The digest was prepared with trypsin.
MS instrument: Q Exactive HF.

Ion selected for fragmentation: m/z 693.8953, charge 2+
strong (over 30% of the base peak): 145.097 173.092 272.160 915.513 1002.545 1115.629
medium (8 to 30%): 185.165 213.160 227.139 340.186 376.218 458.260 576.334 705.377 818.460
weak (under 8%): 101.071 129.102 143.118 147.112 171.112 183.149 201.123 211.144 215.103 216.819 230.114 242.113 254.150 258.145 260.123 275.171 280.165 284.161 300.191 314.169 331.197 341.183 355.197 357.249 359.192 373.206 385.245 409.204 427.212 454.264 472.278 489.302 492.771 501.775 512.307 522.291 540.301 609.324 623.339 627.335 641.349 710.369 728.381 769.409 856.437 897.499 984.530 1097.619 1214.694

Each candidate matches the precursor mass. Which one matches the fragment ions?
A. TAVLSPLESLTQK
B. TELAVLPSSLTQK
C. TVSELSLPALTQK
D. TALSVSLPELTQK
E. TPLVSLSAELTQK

Result: A, TAVLSPLESLTQK. The b and y ion matches total 17 for A, 5 for B, 5 for C, 10 for D and 4 for E.

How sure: confident, 99%
Matched peaks: imm Q at 101.071 | y1-18 at 129.102 | int. AV-28 at 143.118 | a2 at 145.097 | y1 at 147.112 | int. AV at 171.112 | b2 at 173.092 | int. PL-28 at 183.149 | int. VL-28 at 185.165 | int. LS at 201.123 | int. PL at 211.144 | int. VL at 213.160 | int. TQ at 230.114 | b3-18 at 254.150 | y2-17 at 258.145 | b3 at 272.160 | y2 at 275.171 | int. VLS at 300.191 | int. PLE at 340.186 | a4 at 357.249 | y3-17 at 359.192 | y3 at 376.218 | b4 at 385.245 | b5-18 at 454.264 | y8(2+) at 458.260 | b5 at 472.278 | y4 at 489.302 | y9-18(2+) at 492.771 | y9(2+) at 501.775 | int. PLESL at 540.301 | y5 at 576.334 | int. PLESLT at 641.349 | y6 at 705.377 | y7 at 818.460 | y8-18 at 897.499 | y8 at 915.513 | y9-18 at 984.530 | y9 at 1002.545 | y10-18 at 1097.619 | y10 at 1115.629 | y11 at 1214.694